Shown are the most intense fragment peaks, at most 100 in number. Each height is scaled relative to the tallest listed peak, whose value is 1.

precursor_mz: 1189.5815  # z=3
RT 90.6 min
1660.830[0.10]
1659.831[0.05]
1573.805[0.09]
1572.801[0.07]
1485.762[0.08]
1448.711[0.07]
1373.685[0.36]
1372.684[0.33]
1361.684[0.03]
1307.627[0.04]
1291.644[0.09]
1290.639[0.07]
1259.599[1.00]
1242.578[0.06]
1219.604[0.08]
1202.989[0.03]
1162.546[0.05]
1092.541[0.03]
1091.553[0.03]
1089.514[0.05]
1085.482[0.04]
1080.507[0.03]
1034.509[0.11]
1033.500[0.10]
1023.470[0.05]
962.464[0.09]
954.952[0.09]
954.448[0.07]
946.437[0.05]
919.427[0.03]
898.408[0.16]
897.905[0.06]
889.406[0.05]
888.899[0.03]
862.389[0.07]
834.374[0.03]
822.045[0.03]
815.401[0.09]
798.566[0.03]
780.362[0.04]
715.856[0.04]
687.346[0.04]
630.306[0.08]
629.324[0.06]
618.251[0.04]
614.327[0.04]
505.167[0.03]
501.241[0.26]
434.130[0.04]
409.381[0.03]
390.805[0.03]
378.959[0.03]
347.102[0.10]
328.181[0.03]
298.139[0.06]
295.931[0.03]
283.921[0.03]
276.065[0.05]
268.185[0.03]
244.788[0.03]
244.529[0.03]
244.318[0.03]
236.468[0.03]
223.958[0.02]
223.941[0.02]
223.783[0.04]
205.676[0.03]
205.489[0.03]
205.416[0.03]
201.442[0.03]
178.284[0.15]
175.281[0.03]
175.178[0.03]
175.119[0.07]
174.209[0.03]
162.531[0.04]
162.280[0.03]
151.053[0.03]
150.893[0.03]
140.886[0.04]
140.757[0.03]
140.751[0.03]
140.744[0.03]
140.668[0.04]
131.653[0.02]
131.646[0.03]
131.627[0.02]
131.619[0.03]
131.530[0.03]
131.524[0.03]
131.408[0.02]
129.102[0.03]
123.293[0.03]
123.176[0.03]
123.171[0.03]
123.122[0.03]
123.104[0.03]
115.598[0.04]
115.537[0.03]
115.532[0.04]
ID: ALQNSEHPTLQASAC[Carbamidomethyl]DALSSILPEAFSNLPNDR
Certainty: 99%
Could also be: none
PTMs: carbamidomethylation on C15
Chemical formula: C151H240N44O54S
Share of listed intensity explained: 63%
Backbone bonds with an ion: 19 of 32
Neutral mass: 3565.723 Da
Order not fixed by the main ion series: A1-H7, P8-L10, S13-A14, C15-D16, S27-N28, P30-D32
Explained peaks: 1259.599 (y(11)); 1373.685 (y(12) M+1); 1372.684 (y(12)); 501.241 (y(4)); 1034.509 (y(9) M+1); 347.102 (internal AC[Carbamidomethyl]D); 1033.500 (y(9)); 815.401 (y(7)); 954.952 (b(18)++ M+1); 962.464 (y(8)); 1573.805 (y(14) M+1); 1291.644 (b(12) M+1); 630.306 (y(11)++); 1485.762 (y(13)); 1219.604 (b(11)); 175.119 (y(1)); 862.389 (b(16)++); 954.448 (b(18)++); 1572.801 (y(14)); 1448.711 (b(14)); 1290.639 (b(12)); 1242.578 (y(11)-NH3); 298.139 (internal PEA); 897.905 (b(17)++); 1162.546 (y(10)); 889.406 (b(17)-H2O++ M+1); 276.065 (internal C[Carbamidomethyl]D); 1659.831 (y(15)); 1089.514 (b(21)-NH3++); 780.362 (b(7)); 434.130 (internal SAC[Carbamidomethyl]D); 614.327 (y(5)); 715.856 (b(14)-H2O++); 888.899 (b(17)-H2O++); 1091.553 (b(10))

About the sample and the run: Species of origin: Homo sapiens. Experimental condition: strain: U2OS; material: cells; genotype: overexpression of TMEM55B-GFP; extract: GFP immunoprecipitation, gel bands. The protease used was trypsin. Acquisition: HCD on Orbitrap Fusion Lumos.